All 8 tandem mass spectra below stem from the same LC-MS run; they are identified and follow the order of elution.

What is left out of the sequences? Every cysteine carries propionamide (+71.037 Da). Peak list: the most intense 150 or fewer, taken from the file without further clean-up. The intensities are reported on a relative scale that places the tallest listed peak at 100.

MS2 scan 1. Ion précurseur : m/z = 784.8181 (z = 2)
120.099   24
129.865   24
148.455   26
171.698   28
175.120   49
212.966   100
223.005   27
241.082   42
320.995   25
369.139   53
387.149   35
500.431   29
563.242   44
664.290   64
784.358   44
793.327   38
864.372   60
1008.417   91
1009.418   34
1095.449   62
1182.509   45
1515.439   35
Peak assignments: 175.12 = y1 | 563.24 = y5 | 664.29 = y6 | 793.33 = y7 | 864.37 = y8 | 1008.42 = y10 | 1095.45 = y11 | 1182.51 = y12 | 387.15 = b3 | 241.08 = b2-H2O | 369.14 = b3-H2O | 1009.42 = y10 13C
Shortlist: {"EEQSSGSAETGSEDR": "high"}

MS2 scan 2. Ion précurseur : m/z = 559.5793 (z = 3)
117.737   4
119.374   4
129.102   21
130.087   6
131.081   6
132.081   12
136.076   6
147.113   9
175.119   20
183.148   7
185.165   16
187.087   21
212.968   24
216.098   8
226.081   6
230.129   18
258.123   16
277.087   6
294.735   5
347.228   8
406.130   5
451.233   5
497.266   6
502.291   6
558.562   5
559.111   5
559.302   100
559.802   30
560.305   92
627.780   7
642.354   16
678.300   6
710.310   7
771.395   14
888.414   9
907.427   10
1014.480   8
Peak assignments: 147.11 = y1 | 347.23 = y3 | 642.35 = y6 | 771.40 = y7 | 1014.48 = y9 | 710.31 = y12(2+) | 258.12 = b2 | 129.10 = y1-H2O | 130.09 = y1-NH3 | 627.78 = y11-H2O(2+) | 230.13 = a2
Shortlist: {"AWM(ox)EENEEGTHSLK": "fairly high"}

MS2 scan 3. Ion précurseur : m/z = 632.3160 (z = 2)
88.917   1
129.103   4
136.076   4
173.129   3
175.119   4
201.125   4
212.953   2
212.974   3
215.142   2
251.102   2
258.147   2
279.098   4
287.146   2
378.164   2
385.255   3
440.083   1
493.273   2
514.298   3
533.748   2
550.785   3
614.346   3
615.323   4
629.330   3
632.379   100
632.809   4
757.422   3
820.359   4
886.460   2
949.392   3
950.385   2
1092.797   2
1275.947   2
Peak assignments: 175.12 = y1 | 385.26 = y3 | 514.30 = y4 | 629.33 = y5 | 757.42 = y6 | 886.46 = y7 | 493.27 = y8(2+) | 550.79 = y9(2+) | 279.10 = b2 | 378.16 = b3 | 251.10 = a2 | 258.15 = internal EK | 136.08 = imm Y
Shortlist: {"YDVEKDEPIR": "high"}

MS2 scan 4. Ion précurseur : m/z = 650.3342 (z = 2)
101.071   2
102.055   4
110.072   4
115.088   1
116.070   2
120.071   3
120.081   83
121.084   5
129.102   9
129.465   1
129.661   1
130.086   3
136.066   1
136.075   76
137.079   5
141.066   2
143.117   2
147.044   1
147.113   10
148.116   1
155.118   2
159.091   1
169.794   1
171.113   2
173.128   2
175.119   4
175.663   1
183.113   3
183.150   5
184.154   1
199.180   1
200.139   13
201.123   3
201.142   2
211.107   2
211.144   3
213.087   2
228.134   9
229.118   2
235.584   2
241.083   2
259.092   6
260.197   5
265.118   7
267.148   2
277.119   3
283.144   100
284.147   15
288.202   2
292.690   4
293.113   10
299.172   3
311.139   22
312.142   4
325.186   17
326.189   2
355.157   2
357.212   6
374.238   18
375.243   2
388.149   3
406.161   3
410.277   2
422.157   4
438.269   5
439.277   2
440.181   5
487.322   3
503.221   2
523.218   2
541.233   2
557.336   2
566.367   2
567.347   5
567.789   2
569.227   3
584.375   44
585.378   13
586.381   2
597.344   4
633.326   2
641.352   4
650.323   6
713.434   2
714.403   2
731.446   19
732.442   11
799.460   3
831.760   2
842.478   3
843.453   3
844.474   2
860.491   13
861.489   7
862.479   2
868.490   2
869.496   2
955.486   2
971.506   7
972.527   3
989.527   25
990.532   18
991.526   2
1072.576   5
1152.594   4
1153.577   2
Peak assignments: 147.11 = y1 | 260.20 = y2 | 374.24 = y3 | 487.32 = y4 | 584.38 = y5 | 292.69 = y5(2+) | 731.45 = y6 | 860.49 = y7 | 989.53 = y8 | 1152.59 = y9 | 311.14 = b2 | 440.18 = b3 | 569.23 = b4 | 129.10 = y1-H2O | 130.09 = y1-NH3 | 357.21 = y3-NH3 | 567.35 = y5-NH3 | 842.48 = y7-H2O | 843.45 = y7-NH3 | 971.51 = y8-H2O | 567.79 = y9-H2O(2+) | 283.14 = a2 | 541.23 = a4 | 183.15 = internal PI-CO | 200.14 = internal IN-CO | 211.14 = internal PI | 228.13 = internal IN | 241.08 = internal EE-H2O | 259.09 = internal EE | 265.12 = internal YE-CO | 277.12 = internal EF | 293.11 = internal YE | 325.19 = internal PIN | 388.15 = internal EEF-H2O | 406.16 = internal EEF | 422.16 = internal YEE | 438.27 = internal PINL | 102.06 = imm E | 120.08 = imm F | 136.08 = imm Y | 121.08 = imm F 13C | 137.08 = imm Y 13C | 148.12 = y1 13C | 184.15 = internal PI-CO 13C | 201.14 = internal IN-CO 13C | 284.15 = a2 13C | 312.14 = b2 13C | 326.19 = internal PIN 13C | 375.24 = y3 13C | 585.38 = y5 13C | 586.38 = y5 13C2 | 861.49 = y7 13C | 990.53 = y8 13C
Shortlist: {"FYEEFPINLK": "high"}

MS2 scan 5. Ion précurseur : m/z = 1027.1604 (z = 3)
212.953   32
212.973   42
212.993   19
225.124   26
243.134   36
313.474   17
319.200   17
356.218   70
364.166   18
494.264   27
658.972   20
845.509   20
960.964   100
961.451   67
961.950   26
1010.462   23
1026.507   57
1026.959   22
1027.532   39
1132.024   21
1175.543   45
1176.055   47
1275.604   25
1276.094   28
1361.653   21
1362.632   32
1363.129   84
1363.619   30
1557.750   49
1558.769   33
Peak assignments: 1557.75 = y13 | 960.96 = y16(2+) | 1175.54 = y20(2+) | 1275.60 = y22(2+) | 1362.63 = y23(2+) | 243.13 = b2 | 356.22 = b3 | 225.12 = b2-H2O | 1176.06 = y20(2+) 13C | 1363.13 = y23(2+) 13C | 1363.62 = y23(2+) 13C2
Shortlist: {"(ac)-SLICSISNEVPEHPCVSPVSNHVYER": "fairly high"}

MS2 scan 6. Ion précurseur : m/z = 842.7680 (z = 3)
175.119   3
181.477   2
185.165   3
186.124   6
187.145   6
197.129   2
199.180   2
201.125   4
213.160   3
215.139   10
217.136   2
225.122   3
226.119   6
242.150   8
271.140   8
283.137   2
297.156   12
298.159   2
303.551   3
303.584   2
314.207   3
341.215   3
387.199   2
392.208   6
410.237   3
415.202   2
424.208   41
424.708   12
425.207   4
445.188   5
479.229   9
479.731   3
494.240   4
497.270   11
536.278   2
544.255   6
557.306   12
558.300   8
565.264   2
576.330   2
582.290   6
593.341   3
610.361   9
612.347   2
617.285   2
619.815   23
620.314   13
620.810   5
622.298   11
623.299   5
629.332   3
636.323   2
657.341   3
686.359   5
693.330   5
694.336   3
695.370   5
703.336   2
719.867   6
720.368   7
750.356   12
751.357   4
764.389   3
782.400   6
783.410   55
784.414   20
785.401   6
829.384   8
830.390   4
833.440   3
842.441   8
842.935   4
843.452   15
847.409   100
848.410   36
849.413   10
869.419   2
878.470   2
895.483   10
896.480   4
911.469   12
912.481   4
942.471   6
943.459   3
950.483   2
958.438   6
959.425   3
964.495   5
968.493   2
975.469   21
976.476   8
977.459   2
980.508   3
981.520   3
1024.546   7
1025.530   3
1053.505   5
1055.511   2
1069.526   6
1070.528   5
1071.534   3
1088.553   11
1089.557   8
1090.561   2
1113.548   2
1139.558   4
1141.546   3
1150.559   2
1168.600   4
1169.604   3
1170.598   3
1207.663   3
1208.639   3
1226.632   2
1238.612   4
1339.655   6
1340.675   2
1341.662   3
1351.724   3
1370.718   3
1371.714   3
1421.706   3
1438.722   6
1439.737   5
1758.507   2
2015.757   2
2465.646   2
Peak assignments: 175.12 = y1 | 494.24 = y4 | 283.14 = y5(2+) | 622.30 = y6 | 693.33 = y7 | 750.36 = y8 | 847.41 = y9 | 424.21 = y9(2+) | 975.47 = y10 | 1088.55 = y11 | 201.13 = b2 | 497.27 = b5 | 610.36 = b6 | 782.40 = b8 | 895.48 = b9 | 1069.53 = b10 | 1168.60 = b11 | 1339.66 = b13 | 1438.72 = b14 | 558.30 = y6-CH4SO | 629.33 = y7-CH4SO | 686.36 = y8-CH4SO | 783.41 = y9-CH4SO | 829.38 = y9-H2O | 392.21 = y9-CH4SO(2+) | 415.20 = y9-H2O(2+) | 911.47 = y10-CH4SO | 958.44 = y10-NH3 | 479.23 = y10-H2O(2+) | 1024.55 = y11-CH4SO | 1340.68 = y14-H2O | 1341.66 = y14-NH3 | 720.37 = y15-H2O(2+) | 764.39 = b8-H2O | 878.47 = b9-NH3 | 1421.71 = b14-NH3 | 185.17 = internal VL-CO | 213.16 = internal VL | 226.12 = internal QP | 242.15 = internal QL | 271.14 = internal VGN | 297.16 = internal PAQ | 341.22 = internal VLQ | 410.24 = internal PAQL | 445.19 = internal CVGN | 582.29 = internal PAQLGD | 298.16 = internal PAQ 13C | 424.71 = y9(2+) 13C | 425.21 = y9(2+) 13C2 | 479.73 = y10-H2O(2+) 13C | 623.30 = y6 13C | 694.34 = y7 13C | 751.36 = y8 13C | 784.41 = y9-CH4SO 13C | 830.39 = y9-H2O 13C | 848.41 = y9 13C | 849.41 = y9 13C2 | 896.48 = b9 13C | 976.48 = y10 13C | 1070.53 = b10 13C | 1071.53 = b10 13C2 | 1089.56 = y11 13C | 1090.56 = y11 13C2 | 1169.60 = b11 13C | 1170.60 = b11 13C2 | 1439.74 = b14 13C
Shortlist: {"LSPAQLGDICVGNVLQPGAGATM(ox)AR": "high"}

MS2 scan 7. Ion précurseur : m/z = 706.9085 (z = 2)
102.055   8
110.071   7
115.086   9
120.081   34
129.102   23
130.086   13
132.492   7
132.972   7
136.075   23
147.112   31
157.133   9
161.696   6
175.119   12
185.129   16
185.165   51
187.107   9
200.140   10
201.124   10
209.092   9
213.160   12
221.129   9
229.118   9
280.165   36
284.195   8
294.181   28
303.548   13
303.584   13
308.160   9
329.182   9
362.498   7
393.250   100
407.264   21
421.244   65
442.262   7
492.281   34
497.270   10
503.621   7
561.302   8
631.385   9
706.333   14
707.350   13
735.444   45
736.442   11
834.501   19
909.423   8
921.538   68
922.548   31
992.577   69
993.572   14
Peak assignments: 147.11 = y1 | 294.18 = y2 | 407.26 = y3 | 735.44 = y6 | 834.50 = y7 | 921.54 = y8 | 992.58 = y9 | 209.09 = b2 | 308.16 = b3 | 421.24 = b4 | 492.28 = b5 | 129.10 = y1-H2O | 130.09 = y1-NH3 | 631.39 = y5-NH3 | 561.30 = b6-H2O | 280.17 = a3 | 393.25 = a4 | 157.13 = internal IA-CO | 185.13 = internal IA | 185.17 = internal VI-CO | 187.11 = internal SV | 213.16 = internal VI | 284.20 = internal VIA | 329.18 = internal SQL | 442.26 = internal SQLI | 120.08 = imm F | 736.44 = y6 13C | 922.55 = y8 13C | 993.57 = y9 13C
Shortlist: {"(pyro)-QPVIASVSQLIFK": "high"}

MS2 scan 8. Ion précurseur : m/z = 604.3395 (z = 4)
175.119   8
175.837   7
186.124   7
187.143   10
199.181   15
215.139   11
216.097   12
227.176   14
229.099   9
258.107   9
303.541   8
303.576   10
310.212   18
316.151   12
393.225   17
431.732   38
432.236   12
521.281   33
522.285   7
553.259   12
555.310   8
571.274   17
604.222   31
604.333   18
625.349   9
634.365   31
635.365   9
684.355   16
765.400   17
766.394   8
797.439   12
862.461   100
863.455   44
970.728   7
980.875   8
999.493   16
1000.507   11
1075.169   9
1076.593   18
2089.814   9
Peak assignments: 175.12 = y1 | 393.23 = y3 | 521.28 = y4 | 634.37 = y5 | 765.40 = y6 | 862.46 = y7 | 431.73 = y7(2+) | 1076.59 = y9 | 571.27 = b5 | 684.36 = b6 | 797.44 = b7 | 999.49 = b9 | 553.26 = b5-H2O | 187.14 = internal IT-CO | 199.18 = internal LL-CO | 215.14 = internal IT | 227.18 = internal LL | 229.10 = internal PM | 258.11 = internal QE | 316.15 = internal LSD | 432.24 = y7(2+) 13C | 522.29 = y4 13C | 635.37 = y5 13C
Shortlist: {"EALQELLSDIIITLPMLQFAR": "high"}

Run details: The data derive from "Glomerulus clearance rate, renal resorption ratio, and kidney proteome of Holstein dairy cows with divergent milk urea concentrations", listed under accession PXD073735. Sampled organism(s): Bos taurus. Sample conditions: strain: German Holstein; material: kidney cortex and medulla; medium: total mixed ration, 15% crude protein. Digest: trypsin. Measurements were performed with Q Exactive HF as the instrument.